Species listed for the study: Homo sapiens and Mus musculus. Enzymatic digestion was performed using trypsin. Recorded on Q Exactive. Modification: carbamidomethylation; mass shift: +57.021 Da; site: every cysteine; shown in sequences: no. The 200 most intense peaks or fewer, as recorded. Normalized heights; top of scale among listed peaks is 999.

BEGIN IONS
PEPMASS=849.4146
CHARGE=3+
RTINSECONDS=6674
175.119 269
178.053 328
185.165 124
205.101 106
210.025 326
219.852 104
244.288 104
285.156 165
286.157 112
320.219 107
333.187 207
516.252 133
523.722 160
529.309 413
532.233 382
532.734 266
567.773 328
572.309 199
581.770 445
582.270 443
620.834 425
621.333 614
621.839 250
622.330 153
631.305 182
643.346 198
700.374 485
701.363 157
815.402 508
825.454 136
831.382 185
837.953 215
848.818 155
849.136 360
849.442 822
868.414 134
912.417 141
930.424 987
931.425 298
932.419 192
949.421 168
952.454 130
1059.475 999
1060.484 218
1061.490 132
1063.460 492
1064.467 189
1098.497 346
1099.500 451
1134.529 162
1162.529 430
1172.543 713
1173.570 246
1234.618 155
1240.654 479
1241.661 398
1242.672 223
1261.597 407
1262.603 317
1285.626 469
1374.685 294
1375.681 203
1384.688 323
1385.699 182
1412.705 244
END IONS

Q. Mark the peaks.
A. y1 (175.119), y3 (333.187), y5 (529.309), y6 (643.346), y7 (700.374), y8 (815.402), y9 (930.424), y10 (1059.475), y11 (1172.543), y12 (1285.626), y13 (1384.688), b8 (949.421), b9 (1063.460), b9++ (532.233), b10 (1162.529), b10++ (581.770), b11 (1261.597), b11++ (631.305), b12 (1374.685), b17++ (952.454), y9-H2O (912.417), b9-NH3++ (523.722), a2 (205.101), a10 (1134.529), int. PRFD (516.252), b9++ M+1 (532.734), b10++ M+1 (582.270), y9 M+1 (931.425), y10 M+1 (1060.484), y10 M+2 (1061.490), b9 M+1 (1064.467), b11 M+1 (1262.603), b12 M+1 (1375.681), y13 M+1 (1385.699)

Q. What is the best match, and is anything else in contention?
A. MTPRFDSNNVVLIEDN[+0.9840]GNPVGTR
Probability correct: 0.98

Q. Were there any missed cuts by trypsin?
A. Yes, 1: after R4.